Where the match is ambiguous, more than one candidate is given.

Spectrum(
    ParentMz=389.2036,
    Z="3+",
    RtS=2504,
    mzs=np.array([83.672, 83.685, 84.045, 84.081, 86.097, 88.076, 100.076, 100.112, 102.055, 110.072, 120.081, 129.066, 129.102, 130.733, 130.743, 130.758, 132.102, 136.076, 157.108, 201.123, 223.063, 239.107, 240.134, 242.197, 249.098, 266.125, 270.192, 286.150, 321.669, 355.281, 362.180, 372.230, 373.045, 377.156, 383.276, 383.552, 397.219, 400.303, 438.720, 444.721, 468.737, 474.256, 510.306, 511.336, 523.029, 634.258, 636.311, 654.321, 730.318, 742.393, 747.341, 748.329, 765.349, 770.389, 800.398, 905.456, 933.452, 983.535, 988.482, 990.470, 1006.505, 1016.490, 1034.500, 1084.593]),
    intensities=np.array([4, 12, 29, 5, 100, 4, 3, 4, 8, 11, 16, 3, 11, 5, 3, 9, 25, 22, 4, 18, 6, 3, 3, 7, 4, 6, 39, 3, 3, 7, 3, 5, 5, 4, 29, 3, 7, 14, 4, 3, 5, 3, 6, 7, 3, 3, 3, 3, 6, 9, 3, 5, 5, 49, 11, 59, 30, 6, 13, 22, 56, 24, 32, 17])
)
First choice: REERAQYTL, 0.98
Monoisotopic mass: 1164.5887 Da
Precursor mass error: +0.2 ppm
Matched intensity: 54%
Backbone bonds with an ion: 5 of 8
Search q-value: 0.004
Neutral mass: 1164.589 Da
Residues whose order the peaks leave open: R1-E2, E3-A5
Peak assignments:
84.045 → immonium E-H2O
86.097 → immonium L/I
102.055 → immonium E
132.102 → y1
136.076 → immonium Y
286.150 → b2
321.669 → b5^2
742.393 → a6
770.389 → b6
905.456 → a7
933.452 → b7
1006.505 → a8
1016.490 → b8-H2O
1034.500 → b8
Probably co-isolated: RLLQEQHQL, charge 3, m/z 388.89; its peaks: b2 270.192, b3 383.276, y3 397.219, b4 511.336, y5 654.321

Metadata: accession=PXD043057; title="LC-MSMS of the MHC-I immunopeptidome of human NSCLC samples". Species: Homo sapiens. Experimental condition: material: lung tumor tissue; clinical group: non-small cell lung carcinoma; extract: MHC class I immunoprecipitation (W6/32), eluted peptides. Which protease was used? None; the peptides were measured undigested. The peptides were measured on orbitrap.